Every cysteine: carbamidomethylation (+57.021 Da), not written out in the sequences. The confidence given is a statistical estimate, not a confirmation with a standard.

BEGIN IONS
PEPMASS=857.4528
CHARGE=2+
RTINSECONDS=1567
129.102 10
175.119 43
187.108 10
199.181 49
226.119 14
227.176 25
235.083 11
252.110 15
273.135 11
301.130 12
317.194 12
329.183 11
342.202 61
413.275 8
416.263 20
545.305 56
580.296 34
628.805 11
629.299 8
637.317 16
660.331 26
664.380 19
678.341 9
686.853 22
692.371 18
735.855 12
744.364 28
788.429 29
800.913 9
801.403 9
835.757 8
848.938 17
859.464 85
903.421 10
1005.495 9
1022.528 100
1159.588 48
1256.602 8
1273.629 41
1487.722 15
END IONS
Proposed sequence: LIDVNHYAKDEVAAR [firm, 99%]
Molecular formula: C75H120N22O24
Theoretical neutral mass: 1712.8846 Da
Mass error: +3.8 ppm
Bonds covered: 13 of 14
From protein: Spectrin alpha chain, non-erythrocytic 1 (SPTAN1, Q13813)
Location: 638-652
Taxon: Homo sapiens
Fragment matches:
mz,ion
175.119,y1
199.181,a2
227.176,b2
252.110,internal-NH
273.135,internal-HY-28
301.130,internal-HY
317.194,y3
342.202,b3
416.263,y4
545.305,y5
580.296,y10^2+
628.805,y11-17^2+
637.317,y11^2+
660.331,y6
664.380,a6
678.341,y12-17^2+
686.853,y12^2+
692.371,b6
735.855,y13-17^2+
744.364,y13^2+
788.429,y7
800.913,y14^2+
848.938,precursor-17^2+
859.464,y8
1005.495,y9-17
1022.528,y9
1159.588,y10
1256.602,y11-17
1273.629,y11
1487.722,y13

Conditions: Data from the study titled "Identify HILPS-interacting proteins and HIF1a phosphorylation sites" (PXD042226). Source species: Homo sapiens. Conditions of this sample: material: in vitro kinase reaction (recombinant GST-HIF1a); treatment: kinase: PLK1 K82R (kinase-dead control). Digestion of the proteins employed trypsin. The mass spectrometer used was Q Exactive, with HCD as the fragmentation method.